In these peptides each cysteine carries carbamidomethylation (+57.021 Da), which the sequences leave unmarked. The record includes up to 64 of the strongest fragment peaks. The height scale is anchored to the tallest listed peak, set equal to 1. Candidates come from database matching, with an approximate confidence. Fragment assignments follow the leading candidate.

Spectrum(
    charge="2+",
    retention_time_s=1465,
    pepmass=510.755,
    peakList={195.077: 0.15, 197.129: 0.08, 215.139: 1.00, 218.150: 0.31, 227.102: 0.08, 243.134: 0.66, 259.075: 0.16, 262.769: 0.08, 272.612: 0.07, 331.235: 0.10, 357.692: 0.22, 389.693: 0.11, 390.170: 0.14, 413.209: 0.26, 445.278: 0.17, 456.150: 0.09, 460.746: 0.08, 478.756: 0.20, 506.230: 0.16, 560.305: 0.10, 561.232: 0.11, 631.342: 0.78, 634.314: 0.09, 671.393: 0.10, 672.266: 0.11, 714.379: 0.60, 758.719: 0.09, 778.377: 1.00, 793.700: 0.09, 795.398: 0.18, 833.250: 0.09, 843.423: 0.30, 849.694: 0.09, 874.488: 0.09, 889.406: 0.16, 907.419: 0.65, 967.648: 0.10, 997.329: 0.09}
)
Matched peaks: {"a2": 215.139, "y2": 218.150, "b2": 243.134, "y3": 331.235, "y7-CH4SO²⁺": 357.692, "y7²⁺": 389.693, "b3": 390.170, "y4": 445.278, "precursor-CH4SO²⁺": 478.756, "y5": 560.305, "y6": 631.342, "b6-H2O": 672.266, "y7-CH4SO": 714.379, "y7": 778.377, "y8-CH4SO": 843.423, "y8-H2O": 889.406, "y8": 907.419}
Shortlist: {"IEM[Oxidation]ADNLAK": "99%"}
Modified residues: oxidation on M3
Cleavages seen: 7 of 8
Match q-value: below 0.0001
Protein: Mitochondrial outer membrane protein porin (CTHT_0063120, G0SEB1)
Protein positions: 84-92

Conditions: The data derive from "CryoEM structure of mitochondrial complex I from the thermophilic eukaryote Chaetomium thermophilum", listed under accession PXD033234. The biological material was derived from Thermochaetoides thermophila. Sample conditions: material: purified mitochondrial complex I. Proteins were subjected to digestion with trypsin. Mass spectrometer: Orbitrap Fusion Lumos. Fragmentation method: HCD.